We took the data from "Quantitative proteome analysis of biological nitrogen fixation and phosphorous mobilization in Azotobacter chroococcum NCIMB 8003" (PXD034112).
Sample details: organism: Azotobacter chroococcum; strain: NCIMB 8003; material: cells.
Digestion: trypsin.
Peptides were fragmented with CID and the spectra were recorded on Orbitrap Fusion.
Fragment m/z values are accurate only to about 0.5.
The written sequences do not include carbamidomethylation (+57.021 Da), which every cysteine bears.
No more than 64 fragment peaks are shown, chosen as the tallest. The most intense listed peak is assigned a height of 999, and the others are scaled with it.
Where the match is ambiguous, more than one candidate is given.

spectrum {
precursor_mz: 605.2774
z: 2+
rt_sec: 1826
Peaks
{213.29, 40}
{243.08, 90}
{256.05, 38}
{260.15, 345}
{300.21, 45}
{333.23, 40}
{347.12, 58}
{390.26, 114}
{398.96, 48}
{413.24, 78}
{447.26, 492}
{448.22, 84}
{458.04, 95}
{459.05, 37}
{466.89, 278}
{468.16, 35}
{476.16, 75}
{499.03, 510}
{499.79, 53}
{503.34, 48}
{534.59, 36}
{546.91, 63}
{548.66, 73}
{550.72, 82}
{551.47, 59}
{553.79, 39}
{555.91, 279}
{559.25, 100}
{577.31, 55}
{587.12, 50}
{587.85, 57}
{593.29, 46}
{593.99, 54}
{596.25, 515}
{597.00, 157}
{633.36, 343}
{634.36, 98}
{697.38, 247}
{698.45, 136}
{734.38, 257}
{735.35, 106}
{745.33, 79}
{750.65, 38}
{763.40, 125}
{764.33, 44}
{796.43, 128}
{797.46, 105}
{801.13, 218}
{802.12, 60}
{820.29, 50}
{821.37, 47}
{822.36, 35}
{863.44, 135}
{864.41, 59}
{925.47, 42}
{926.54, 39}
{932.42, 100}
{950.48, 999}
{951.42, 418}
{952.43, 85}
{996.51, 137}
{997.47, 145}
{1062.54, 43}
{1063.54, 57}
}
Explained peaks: 243.08 is b2-NH3, 260.15 is b2, 333.23 is y3, 347.12 is b3, 390.26 is y4, 447.26 is y5, 466.89 is y9-H2O++, 476.16 is b4, 555.91 is y10++, 559.25 is b5-H2O, 577.31 is b5, 596.25 is prec-H2O++, 633.36 is y6, 634.36 is y6 isotope, 734.38 is y7, 735.35 is y7 isotope, 745.33 is b6-H2O, 763.40 is b6, 764.33 is b6 isotope, 820.29 is b7, 863.44 is y8, 864.41 is y8 isotope, 932.42 is y9-H2O, 950.48 is y9, 951.42 is y9 isotope
What it could be:
  VCSETWGGSAR, very strong
Calculated mass: 1208.5244 Da; Share of listed intensity explained: 61%; Precursor neutral mass: 1208.540 Da; Stretches of unproven order: S9-R11